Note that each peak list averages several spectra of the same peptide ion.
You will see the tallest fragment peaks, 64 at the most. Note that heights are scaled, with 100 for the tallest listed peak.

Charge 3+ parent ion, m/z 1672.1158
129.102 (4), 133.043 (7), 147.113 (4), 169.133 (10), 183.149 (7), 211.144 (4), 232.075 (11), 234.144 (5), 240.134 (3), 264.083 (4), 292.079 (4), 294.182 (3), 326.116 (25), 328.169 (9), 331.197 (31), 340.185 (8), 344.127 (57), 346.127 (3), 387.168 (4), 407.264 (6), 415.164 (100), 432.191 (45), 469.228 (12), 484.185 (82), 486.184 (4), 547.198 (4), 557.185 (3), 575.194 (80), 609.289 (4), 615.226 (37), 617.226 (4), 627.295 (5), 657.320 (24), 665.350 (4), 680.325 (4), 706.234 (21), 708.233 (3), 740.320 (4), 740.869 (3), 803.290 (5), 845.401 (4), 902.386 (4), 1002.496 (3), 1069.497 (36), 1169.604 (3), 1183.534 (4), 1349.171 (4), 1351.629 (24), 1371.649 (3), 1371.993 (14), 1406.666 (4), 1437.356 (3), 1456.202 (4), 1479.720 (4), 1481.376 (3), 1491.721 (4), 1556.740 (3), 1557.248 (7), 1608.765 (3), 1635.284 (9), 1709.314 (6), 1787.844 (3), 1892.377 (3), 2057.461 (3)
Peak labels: 147.11 y1 +K; 234.14 y2 +S; 331.20 y3 +P; 657.32 y6 +PND; 1069.50 y10; 1183.53 y11 +N; 1351.63 y13 +PA; 1479.72 y14 +K; 1608.77 y15 +E; 1169.60 y21 2+; 1556.74 y28 2+; 344.13 b3 +C[Pyro-carbamidomethyl]TV; 415.16 b4 +A; 575.19 b5 +C[Carbamidomethyl]; 706.23 b6 +M; 803.29 b7 +P; 129.10 y1-H2O; 326.12 b3-H2O; 557.19 b5-H2O; 387.17 a4; 547.20 a5; 183.15 int(PI-CO); 211.14 int(PI); 232.08 int(AC[Carbamidomethyl]); 264.08 int(C[Carbamidomethyl]M-CO); 292.08 int(C[Carbamidomethyl]M); 294.18 int(PVP); 328.17 int(MPV); 340.19 int(PIE); 407.26 int(PVPI); 432.19 int(TVAC[Carbamidomethyl]); 469.23 int(PIEE); 627.30 int(PIEEAS); 665.35 int(PVPIEE); 133.04 immonium C(cam); 1557.25 y28 2+ M+1
Assignment: C[Pyro-carbamidomethyl]TVAC[Carbamidomethyl]MPVPIEEASAFGVMAVDENDKIIEFVEKPANPPSMPNDPSK - good
Mods: cyclised carbamidomethylation on C1 and carbamidomethylation on C5 | Intensity explained: 71% | Taxon: Escherichia coli | Order not fixed by the main ion series: C1-V3, V8-V18, M19-D25, K26-V31, P34-A35, P37-M40, P41-D43

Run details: Species sampled: Escherichia coli. Fragmentation method: HCD.